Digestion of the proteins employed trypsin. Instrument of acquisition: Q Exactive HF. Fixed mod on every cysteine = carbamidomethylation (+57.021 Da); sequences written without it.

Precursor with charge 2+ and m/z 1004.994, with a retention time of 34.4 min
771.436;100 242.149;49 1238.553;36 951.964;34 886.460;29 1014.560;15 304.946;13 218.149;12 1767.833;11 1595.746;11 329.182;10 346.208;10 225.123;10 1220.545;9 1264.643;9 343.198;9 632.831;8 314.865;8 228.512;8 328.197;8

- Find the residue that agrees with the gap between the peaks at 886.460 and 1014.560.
  Peak-to-peak difference 128.100; matches lysine (K), residue mass 128.095.

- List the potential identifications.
  LQTASDESYKDPTNLQAK
Probability correct: 99%

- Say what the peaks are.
  y2 at 218.149, b2-NH3 at 225.123, b2 at 242.149, y3-H2O at 328.197, y3-NH3 at 329.182, b3 at 343.198, y3 at 346.208, y11^2 at 632.831, y7 at 771.436, y8 at 886.460, y9 at 1014.560, b11-H2O at 1220.545, b11 at 1238.553, y11 at 1264.643, y14 at 1595.746, y16 at 1767.833

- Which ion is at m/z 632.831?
  The ion y11^2 gives the peak at m/z 632.831; it corresponds to the last 11 residues (SYKDPTNLQAK), charge 2+.

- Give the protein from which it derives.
  Spectrin alpha chain (DPMN_193545, A0A9D4BBQ2), residues 67 to 84.

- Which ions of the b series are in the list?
  b2, b3 and b11.

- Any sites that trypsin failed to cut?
  The sequence shows 1: after K10.